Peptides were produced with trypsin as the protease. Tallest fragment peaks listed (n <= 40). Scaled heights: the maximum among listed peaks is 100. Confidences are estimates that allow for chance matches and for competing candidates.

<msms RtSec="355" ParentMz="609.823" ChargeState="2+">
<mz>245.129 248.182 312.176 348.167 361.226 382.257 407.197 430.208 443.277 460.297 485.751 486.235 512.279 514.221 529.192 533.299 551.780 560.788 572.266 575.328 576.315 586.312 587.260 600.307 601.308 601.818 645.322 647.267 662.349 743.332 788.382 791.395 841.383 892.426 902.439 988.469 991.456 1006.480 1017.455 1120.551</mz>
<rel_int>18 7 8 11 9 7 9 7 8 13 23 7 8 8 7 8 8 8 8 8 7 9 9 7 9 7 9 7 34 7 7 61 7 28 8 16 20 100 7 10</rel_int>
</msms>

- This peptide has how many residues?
  Its length is 11 residues.

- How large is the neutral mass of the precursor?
  1217.631 Da [(m/z − 1.00728) × 2].

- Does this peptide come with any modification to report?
  No, none to report.

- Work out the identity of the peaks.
  245.129 y2-17; 361.226 y3; 551.780 y10-17(2+); 601.308 precursor-17(2+); 645.322 y6-17; 662.349 y6; 791.395 y7; 841.383 b8-17; 892.426 y8; 988.469 y9-18; 1006.480 y9

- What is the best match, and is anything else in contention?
  VLNTESDVVSR (99%)

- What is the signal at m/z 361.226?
  At m/z 361.226: y3, corresponding to the last 3 residues (VSR), charge 1+.